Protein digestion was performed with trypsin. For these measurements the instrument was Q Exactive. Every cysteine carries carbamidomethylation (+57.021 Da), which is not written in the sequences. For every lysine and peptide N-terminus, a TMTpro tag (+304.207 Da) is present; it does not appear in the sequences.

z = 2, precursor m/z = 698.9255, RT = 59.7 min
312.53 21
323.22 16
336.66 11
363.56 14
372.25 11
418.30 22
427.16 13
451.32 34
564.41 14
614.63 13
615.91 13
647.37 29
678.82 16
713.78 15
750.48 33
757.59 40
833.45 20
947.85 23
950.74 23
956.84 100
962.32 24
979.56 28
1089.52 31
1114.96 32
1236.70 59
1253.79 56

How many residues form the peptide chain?
Peptide length = 7 residues.

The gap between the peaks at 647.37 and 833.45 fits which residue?
Between the peaks lies a gap of 186.08, matching tryptophan (W), for which the residue mass is 186.08.

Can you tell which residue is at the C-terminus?
It is lysine (K).

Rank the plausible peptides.
- LDGGWLK [high, 90%]

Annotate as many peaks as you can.
- 418.30: b1
- 451.32: y1
- 564.41: y2
- 647.37: b4
- 750.48: y3
- 833.45: b5
- 979.56: y6